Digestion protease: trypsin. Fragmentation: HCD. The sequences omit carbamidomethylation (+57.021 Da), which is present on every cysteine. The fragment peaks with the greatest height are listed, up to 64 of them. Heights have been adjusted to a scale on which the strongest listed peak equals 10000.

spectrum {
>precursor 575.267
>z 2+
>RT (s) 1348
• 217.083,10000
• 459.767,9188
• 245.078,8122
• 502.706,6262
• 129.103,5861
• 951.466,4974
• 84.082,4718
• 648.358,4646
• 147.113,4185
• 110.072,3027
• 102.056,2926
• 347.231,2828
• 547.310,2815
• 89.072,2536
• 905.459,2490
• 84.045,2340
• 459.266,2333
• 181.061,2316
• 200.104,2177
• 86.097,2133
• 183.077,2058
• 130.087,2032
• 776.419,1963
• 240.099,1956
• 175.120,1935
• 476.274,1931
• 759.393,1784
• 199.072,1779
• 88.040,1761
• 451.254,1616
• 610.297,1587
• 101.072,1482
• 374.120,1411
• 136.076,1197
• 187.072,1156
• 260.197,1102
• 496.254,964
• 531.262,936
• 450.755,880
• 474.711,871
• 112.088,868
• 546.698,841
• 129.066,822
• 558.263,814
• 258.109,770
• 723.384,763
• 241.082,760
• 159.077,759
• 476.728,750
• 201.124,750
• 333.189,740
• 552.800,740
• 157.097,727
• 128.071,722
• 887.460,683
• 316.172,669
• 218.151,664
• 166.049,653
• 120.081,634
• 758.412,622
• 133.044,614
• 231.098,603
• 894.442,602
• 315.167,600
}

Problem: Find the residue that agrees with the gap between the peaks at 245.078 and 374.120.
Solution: Here the gap is 129.042, a match for glutamate (E) with its residue mass of 129.043.

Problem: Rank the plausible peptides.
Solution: DEEQTAESIK
Assignment confidence: very strong

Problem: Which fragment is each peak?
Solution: 217.083 a2 | 245.078 b2 | 129.103 y1-H2O | 84.082 Imm-K-NH3 | 648.358 y6 | 147.113 y1 | 102.056 Imm-E | 347.231 y3 | 547.310 y5 | 905.459 y8 | 84.045 Imm-E-H2O | 86.097 Imm-L/I | 130.087 y1-NH3 | 776.419 y7 | 476.274 y4 | 759.393 y7-NH3 | 88.040 a1 | 101.072 Imm-Q | 374.120 b3 | 260.197 y2 | 316.172 y6-NH3++ | 758.412 y7-H2O

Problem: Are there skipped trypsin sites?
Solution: Missed sites: 0.

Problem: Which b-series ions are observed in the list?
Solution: b2 and b3.

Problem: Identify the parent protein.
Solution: DNA replication licensing factor MCM6 (MCM6, Q14566), residues 317 to 326.